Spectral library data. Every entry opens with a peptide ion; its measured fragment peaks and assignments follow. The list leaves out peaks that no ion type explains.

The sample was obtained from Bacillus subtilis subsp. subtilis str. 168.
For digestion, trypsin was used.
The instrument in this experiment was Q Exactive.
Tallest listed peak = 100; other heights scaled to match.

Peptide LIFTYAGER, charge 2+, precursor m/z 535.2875
[
120.081/26.9 "imm. F"
136.076/6.8 "imm. Y"
158.093/2.1 "y1-17"
175.119/14.0 "y1"
199.181/100.0 "a2"
221.129/9.3 "internal-FT-28"
227.176/31.8 "b2"
231.114/2.8 "internal-FT-18"
233.166/2.6 "internal-IF-28"
249.124/6.7 "internal-FT"
261.162/1.6 "internal-IF"
344.157/2.4 "y3-17"
361.184/6.4 "y3"
394.178/2.3 "internal-FTY-18"
412.189/1.1 "internal-FTY"
415.194/2.5 "y4-17"
432.221/14.6 "y4"
578.255/1.3 "y5-17"
595.286/23.0 "y5"
696.332/34.7 "y6"
825.397/6.1 "y7-18"
843.400/97.7 "y7"
956.480/6.2 "y8"
]
ID confidence: 99%

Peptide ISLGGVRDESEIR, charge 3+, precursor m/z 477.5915
[
102.055/1.8 "imm. E"
112.087/2.8 "imm. R-17"
158.093/6.4 "y1-17"
173.129/69.8 "a2"
175.119/36.4 "y1"
183.113/7.8 "b2-18"
201.124/30.6 "b2"
271.177/6.3 "y2-17"
288.203/72.6 "y2"
296.197/2.8 "b3-18"
315.167/1.6 "internal-SLGG"
504.274/7.1 "y4"
530.774/3.0 "y9^2"
633.317/5.3 "y5"
748.341/4.1 "y6"
887.419/4.0 "y7-17"
1100.515/5.0 "y10-17"
1117.558/46.3 "y10"
1230.641/60.6 "y11"
1299.666/3.7 "y12-18"
1317.676/100.0 "y12"
]
ID confidence: 99%

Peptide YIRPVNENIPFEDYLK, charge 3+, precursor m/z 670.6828
[
129.102/16.7 "y1-18"
130.087/13.2 "y1-17"
136.076/41.7 "imm. Y"
147.113/14.2 "y1"
217.134/23.5 "b3^2"
245.129/11.8 "internal-PF"
249.160/28.3 "a2"
433.258/12.0 "b3"
489.198/23.3 "internal-PFED"
652.260/10.6 "internal-PFEDY"
667.328/11.7 "y5"
743.418/26.5 "b6"
814.404/8.3 "y6"
872.459/14.0 "b7"
911.454/100.0 "y7"
986.502/40.6 "b8"
]
ID confidence: 99%

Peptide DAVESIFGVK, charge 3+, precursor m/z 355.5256
[
120.081/100.0 "imm. F"
129.102/29.3 "y1-18"
130.086/29.1 "y1-17"
147.113/58.2 "y1"
159.076/16.2 "a2"
187.072/30.6 "b2"
205.098/14.6 "internal-FG"
229.119/4.6 "internal-VE"
246.184/5.7 "y2"
258.144/4.5 "a3"
286.138/10.7 "b3"
298.139/7.3 "internal-VES-18"
303.204/27.7 "y3"
316.150/4.9 "internal-VES"
450.271/43.4 "y4"
]
ID confidence: 99%

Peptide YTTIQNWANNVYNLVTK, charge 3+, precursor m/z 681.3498
[
101.071/14.1 "imm. Q"
129.103/23.7 "y1-18"
136.076/100.0 "imm. Y"
147.113/22.4 "y1"
159.092/90.4 "imm. W"
186.089/6.2 "internal-AN"
186.124/5.2 "internal-NV-28"
214.120/14.1 "internal-NV"
228.135/8.7 "internal-NL"
237.124/35.4 "a2"
243.109/9.0 "internal-QN"
247.109/15.4 "b2-18"
248.161/34.6 "y2"
265.119/26.4 "b2"
278.115/21.1 "internal-YN"
328.163/8.5 "internal-NNV"
347.230/14.9 "y3"
348.154/30.8 "b3-18"
391.199/18.2 "internal-YNL"
461.241/9.7 "b4-18"
574.354/15.6 "y5"
737.418/74.1 "y6"
836.493/10.1 "y7"
1047.545/6.4 "y9-17"
1064.559/9.0 "y9"
1135.604/6.6 "y10"
]
ID confidence: 99%